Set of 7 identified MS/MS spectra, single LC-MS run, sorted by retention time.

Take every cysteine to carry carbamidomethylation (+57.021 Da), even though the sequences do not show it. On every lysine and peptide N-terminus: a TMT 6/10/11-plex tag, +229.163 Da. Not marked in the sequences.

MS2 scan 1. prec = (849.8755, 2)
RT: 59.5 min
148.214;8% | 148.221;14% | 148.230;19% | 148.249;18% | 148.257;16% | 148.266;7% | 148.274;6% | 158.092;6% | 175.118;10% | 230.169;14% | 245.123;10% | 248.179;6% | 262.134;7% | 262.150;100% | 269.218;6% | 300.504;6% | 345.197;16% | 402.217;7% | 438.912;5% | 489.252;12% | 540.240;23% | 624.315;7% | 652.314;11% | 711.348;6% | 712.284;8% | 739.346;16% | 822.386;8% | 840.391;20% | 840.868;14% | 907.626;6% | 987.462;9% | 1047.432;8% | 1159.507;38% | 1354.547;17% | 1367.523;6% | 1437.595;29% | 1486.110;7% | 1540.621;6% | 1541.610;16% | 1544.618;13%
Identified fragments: 175.12 (y1), 262.15 (y2), 540.24 (y4), 712.28 (y6), 1047.43 (y9), 1354.55 (y12), 345.20 (b1), 402.22 (b2), 489.25 (b3), 652.31 (b4), 739.35 (b5), 840.39 (b6), 987.46 (b7), 1159.51 (b9), 1437.60 (b11), 158.09 (y1-NH3), 245.12 (y2-NH3), 822.39 (b6-H2O), 624.32 (a4), 711.35 (a5), 840.87 (precursor-H2O^2), 230.17 (tag ion)
ID: DGSYSTFGDYDSR
Match confidence: high
Bond coverage: 10 of 12

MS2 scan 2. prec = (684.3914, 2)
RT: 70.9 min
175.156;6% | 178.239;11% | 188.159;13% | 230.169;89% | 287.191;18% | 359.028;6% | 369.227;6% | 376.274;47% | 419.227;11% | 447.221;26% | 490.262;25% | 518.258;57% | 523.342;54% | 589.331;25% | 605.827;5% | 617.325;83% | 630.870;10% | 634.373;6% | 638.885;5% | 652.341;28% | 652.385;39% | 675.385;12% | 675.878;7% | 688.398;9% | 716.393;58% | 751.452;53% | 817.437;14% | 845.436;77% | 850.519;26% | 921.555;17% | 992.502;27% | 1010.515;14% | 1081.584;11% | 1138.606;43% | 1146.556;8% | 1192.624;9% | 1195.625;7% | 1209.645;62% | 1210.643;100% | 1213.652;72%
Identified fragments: 376.27 (y1), 523.34 (y2), 652.39 (y3), 751.45 (y4), 850.52 (y5), 921.56 (y6), 1081.58 (y7), 287.19 (b1), 447.22 (b2), 518.26 (b3), 617.33 (b4), 716.39 (b5), 845.44 (b6), 992.50 (b7), 634.37 (y3-H2O), 419.23 (a2), 490.26 (a3), 589.33 (a4), 688.40 (a5), 817.44 (a6), 675.39 (precursor-H2O^2), 675.88 (precursor-NH3^2), 230.17 (tag ion)
ID: GCAVVEFK
Match confidence: high
Bond coverage: 7 of 7

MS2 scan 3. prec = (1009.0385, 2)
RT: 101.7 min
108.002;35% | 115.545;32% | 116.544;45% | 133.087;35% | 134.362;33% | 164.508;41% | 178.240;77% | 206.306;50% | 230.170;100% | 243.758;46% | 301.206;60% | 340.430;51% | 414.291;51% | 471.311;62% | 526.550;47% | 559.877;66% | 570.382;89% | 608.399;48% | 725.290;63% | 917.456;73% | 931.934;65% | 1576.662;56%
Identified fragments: 917.46 (y9), 301.21 (b1), 414.29 (b2), 471.31 (b3), 570.38 (b4), 230.17 (tag ion)
ID: AIGVLTSGGDAQGMNAAVR
Match confidence: fairly high
Bond coverage: 5 of 18

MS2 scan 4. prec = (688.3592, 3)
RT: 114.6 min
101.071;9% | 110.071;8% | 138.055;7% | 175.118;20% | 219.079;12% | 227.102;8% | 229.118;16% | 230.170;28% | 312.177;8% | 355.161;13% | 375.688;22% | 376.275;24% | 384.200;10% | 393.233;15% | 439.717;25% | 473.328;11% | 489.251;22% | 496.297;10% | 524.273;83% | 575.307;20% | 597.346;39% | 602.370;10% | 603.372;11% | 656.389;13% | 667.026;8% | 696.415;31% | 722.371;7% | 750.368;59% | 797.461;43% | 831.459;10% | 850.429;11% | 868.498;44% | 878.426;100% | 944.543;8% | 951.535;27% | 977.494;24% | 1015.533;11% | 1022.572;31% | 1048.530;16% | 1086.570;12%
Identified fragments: 175.12 (y1), 312.18 (y2), 496.30 (y4), 597.35 (y5), 696.42 (y6), 797.46 (y7), 868.50 (y8), 1015.53 (y9), 1086.57 (y10), 393.23 (b1), 524.27 (b2), 750.37 (b4), 878.43 (b5), 977.49 (b6), 1048.53 (b7), 951.54 (y9-CH4SO), 1022.57 (y10-CH4SO), 722.37 (a4), 850.43 (a5), 667.03 (precursor-CH4SO^3), 219.08 (internal-AM[+15.9949]), 227.10 (internal-PE), 355.16 (internal-PEQ), 101.07 (immonium Q), 110.07 (immonium H), 230.17 (tag ion)
ID: YMPEQVAM[+15.9949]ATVTALHR
Match confidence: high
Bond coverage: 13 of 15

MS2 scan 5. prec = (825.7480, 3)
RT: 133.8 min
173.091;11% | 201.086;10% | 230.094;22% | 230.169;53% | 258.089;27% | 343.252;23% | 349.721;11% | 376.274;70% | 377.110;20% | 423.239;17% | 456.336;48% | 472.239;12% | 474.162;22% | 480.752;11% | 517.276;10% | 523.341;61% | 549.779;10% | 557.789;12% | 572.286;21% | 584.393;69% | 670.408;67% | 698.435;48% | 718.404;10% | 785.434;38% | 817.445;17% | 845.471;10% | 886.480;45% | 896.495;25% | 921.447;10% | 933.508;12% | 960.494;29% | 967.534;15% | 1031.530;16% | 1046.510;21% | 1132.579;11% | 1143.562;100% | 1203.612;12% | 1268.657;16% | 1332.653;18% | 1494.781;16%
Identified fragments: 376.27 (y1), 523.34 (y2), 670.41 (y3), 785.43 (y4), 886.48 (y5), 1046.51 (y6), 1143.56 (y7), 572.29 (y7^2), 343.25 (b1), 456.34 (b2), 584.39 (b3), 698.44 (b4), 845.47 (b5), 960.49 (b6), 1031.53 (b7), 1132.58 (b8), 1203.61 (b9), 1332.65 (b10), 896.50 (b6-CH4SO), 967.53 (b7-CH4SO), 1268.66 (b10-CH4SO), 173.09 (internal-AT), 201.09 (internal-AE), 230.09 (internal-PC-CO), 258.09 (internal-PC), 377.11 (internal-NM[+15.9949]D), 474.16 (internal-PCTD), 230.17 (tag ion)
ID: LIQNM[+15.9949]DATAEPCTDFFK
Match confidence: high
Bond coverage: 16 of 16

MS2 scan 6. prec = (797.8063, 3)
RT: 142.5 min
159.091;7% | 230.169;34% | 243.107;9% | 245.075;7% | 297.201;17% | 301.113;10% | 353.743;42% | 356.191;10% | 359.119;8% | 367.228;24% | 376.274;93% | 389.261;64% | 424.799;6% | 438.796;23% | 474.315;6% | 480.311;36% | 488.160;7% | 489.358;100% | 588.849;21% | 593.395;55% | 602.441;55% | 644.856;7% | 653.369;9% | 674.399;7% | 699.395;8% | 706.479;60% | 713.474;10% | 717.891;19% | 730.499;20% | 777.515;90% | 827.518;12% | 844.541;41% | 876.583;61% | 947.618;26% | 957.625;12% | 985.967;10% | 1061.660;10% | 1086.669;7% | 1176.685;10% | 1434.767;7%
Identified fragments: 376.27 (y1), 489.36 (y2), 602.44 (y3), 730.50 (y4), 844.54 (y5), 957.63 (y6), 1086.67 (y7), 367.23 (b1), 480.31 (b2), 593.40 (b3), 297.20 (b3^2), 706.48 (b4), 353.74 (b4^2), 777.52 (b5), 389.26 (b5^2), 876.58 (b6), 438.80 (b6^2), 947.62 (b7), 474.32 (b7^2), 1061.66 (b8), 1176.69 (b9), 588.85 (b9^2), 653.37 (b10^2), 1434.77 (b11), 717.89 (b11^2), 713.47 (y4-NH3), 827.52 (y5-NH3), 644.86 (b10-NH3^2), 243.11 (internal-NQ), 245.08 (internal-DE), 301.11 (internal-AND), 356.19 (internal-LNQ), 359.12 (internal-NDE), 488.16 (internal-NDEE), 230.17 (tag ion)
ID: HILLAVANDEELNQLLK
Match confidence: high
Bond coverage: 16 of 16

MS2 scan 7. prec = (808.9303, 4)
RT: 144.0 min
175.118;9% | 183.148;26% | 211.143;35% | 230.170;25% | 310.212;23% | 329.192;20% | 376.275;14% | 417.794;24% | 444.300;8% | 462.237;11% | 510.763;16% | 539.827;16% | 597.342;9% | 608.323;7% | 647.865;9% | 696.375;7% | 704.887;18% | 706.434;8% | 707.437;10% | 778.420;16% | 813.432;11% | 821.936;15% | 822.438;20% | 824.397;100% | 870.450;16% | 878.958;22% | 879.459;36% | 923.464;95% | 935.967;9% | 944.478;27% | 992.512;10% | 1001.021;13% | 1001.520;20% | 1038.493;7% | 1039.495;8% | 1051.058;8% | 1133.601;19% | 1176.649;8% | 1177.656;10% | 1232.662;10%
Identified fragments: 376.28 (y1), 417.79 (y3^2), 539.83 (y5^2), 597.34 (y6^2), 647.87 (y7^2), 704.89 (y8^2), 778.42 (y9^2), 821.94 (y10^2), 878.96 (y11^2), 944.48 (y12^2), 1001.02 (y13^2), 608.32 (b3), 824.40 (b5), 923.46 (b6), 1133.60 (b8), 1232.66 (b9), 1176.65 (y6-NH3), 696.38 (y8-NH3^2), 870.45 (y11-NH3^2), 935.97 (y12-NH3^2), 992.51 (y13-NH3^2), 183.15 (internal-PL-CO), 211.14 (internal-PL), 310.21 (internal-VPL), 230.17 (tag ion), 822.44 (y10^2+i), 879.46 (y11^2+i), 1001.52 (y13^2+i), 1177.66 (y6-NH3+i)
ID: TYNTDVPLVLMNSFNTDEDTKK
Match confidence: high
Bond coverage: 15 of 21

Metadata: Taxonomy: Felis catus. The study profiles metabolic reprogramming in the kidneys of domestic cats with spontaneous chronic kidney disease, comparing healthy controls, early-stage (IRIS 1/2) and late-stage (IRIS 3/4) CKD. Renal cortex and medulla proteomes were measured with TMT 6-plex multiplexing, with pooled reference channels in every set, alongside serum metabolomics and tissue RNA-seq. Recorded for this sample: material: kidney cortex. Enzyme: trypsin. The instrument was Orbitrap Fusion Lumos.